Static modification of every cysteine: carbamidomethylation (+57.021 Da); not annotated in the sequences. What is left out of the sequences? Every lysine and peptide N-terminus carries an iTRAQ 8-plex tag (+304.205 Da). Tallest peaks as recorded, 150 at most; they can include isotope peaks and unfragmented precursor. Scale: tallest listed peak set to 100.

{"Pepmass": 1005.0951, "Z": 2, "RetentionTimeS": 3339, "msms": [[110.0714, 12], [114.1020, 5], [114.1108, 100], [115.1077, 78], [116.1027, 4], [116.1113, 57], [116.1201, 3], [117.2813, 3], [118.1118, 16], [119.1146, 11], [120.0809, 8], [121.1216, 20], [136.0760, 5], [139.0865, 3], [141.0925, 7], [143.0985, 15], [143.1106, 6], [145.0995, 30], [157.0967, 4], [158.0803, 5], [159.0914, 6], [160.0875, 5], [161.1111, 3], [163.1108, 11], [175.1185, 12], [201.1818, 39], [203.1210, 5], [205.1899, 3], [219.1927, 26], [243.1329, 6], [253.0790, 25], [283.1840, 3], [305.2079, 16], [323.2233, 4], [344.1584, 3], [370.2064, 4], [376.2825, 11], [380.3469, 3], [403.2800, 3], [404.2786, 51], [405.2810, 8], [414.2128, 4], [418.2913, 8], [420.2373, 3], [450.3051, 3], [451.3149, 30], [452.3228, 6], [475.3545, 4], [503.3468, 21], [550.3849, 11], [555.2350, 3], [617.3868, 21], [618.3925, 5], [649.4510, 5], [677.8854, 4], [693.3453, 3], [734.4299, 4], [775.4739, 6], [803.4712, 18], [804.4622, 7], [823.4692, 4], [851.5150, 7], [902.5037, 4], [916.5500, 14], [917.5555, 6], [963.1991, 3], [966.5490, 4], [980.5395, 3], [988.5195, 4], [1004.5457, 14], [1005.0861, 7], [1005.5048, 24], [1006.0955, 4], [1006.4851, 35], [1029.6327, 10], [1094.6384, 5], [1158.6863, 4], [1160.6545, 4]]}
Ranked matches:
  VVNWILESDVVK | 99%
Modifications: only the fixed ones
Molecular formula: C79[13C]14H153N21[15N]2O25
Precursor mass error: -3.1 ppm
Explained intensity: 57%
Bond coverage: 10 of 11
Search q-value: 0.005
Source protein: Protein-lysine N-methyltransferase C7M84_001690 (C7M84_001690, A0A3R7QI16)
Position in protein: 48-59
Organism: Penaeus vannamei
Order not fixed by the main ion series: S8-D9
Ions assigned: 114.1020 (tag reporter), 114.1108 (tag reporter), 115.1077 (tag reporter), 116.1027 (tag reporter), 116.1113 (tag reporter), 116.1201 (tag reporter), 118.1118 (tag reporter), 119.1146 (tag reporter), 121.1216 (tag reporter), 159.0914 (imm. W), 376.2825 (a1), 404.2786 (b1), 405.2810 (b1 isotope), 414.2128 (int(NWI)), 451.3149 (y1), 452.3228 (y1 isotope), 475.3545 (a2), 503.3468 (b2), 550.3849 (y2), 617.3868 (b3), 618.3925 (b3 isotope), 649.4510 (y3), 775.4739 (a4), 803.4712 (b4), 851.5150 (y5), 916.5500 (b5), 917.5555 (b5 isotope), 980.5395 (y6), 1005.0861 (precursor(2+)), 1029.6327 (b6), 1158.6863 (b7)

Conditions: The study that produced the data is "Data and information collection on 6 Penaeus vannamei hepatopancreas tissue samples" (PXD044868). Taxonomy: Penaeus vannamei. Sample conditions: material: hepatopancreas; treatment: white spot syndrome virus infection; time: 12 h post infection. Proteolytic enzyme: trypsin. The mass spectrometer used for acquisition was Q Exactive HF.